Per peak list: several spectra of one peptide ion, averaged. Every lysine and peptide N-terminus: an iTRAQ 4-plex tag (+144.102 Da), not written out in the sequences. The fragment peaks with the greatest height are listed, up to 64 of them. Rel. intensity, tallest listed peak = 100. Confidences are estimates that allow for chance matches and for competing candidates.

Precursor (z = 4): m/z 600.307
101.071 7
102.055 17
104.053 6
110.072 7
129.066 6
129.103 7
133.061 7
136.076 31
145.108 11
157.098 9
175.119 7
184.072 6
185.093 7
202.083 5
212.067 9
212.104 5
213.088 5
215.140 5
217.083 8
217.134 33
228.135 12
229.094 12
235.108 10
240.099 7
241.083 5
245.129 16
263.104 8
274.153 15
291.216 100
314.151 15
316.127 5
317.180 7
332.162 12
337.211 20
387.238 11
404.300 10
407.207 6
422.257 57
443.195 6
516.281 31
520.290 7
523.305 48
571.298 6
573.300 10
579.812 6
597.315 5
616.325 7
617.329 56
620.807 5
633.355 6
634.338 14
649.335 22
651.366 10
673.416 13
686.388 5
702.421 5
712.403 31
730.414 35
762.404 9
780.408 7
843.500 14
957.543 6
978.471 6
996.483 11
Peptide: ELETILNNSPFSEEQTMK - 99%
Chemical formula: C98[13C]6H168N24[15N]2O36S | Theoretical neutral mass: 2397.1977 Da | Protein match: High molecular weight rhoptry protein 2 (RhopH2, C0H571) | Location: 1010-1027 | Protein's organism: Plasmodium falciparum | Order not shown by the fragments: N8-S9, P10-F11, S12-E13
Fragment annotation: 291.22 = y1, 422.26 = y2, 523.31 = y3, 651.37 = y4, 780.41 = y5, 996.48 = y7, 620.81 = y9++, 274.15 = b1, 387.24 = b2, 516.28 = b3, 617.33 = b4, 730.41 = b5, 843.50 = b6, 957.54 = b7, 633.36 = y4-H2O, 634.34 = y4-NH3, 317.18 = y4-H2O++, 762.40 = y5-H2O, 978.47 = y7-H2O, 712.40 = b5-H2O, 702.42 = a5, 157.10 = internal SP-CO, 184.07 = internal NS-H2O, 185.09 = internal SP, 202.08 = internal NS, 215.14 = internal TI, 217.08 = internal SE, 217.13 = internal PF-CO, 228.14 = internal LN, 229.09 = internal NN, 235.11 = internal FS, 245.13 = internal PF, 314.15 = internal SPF-H2O, 316.13 = internal NNS, 332.16 = internal SPF, 101.07 = Q immonium, 102.06 = E immonium, 104.05 = M immonium, 145.11 = cleaved tag

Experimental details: Taxonomy: Plasmodium falciparum. The data were collected using HCD fragmentation.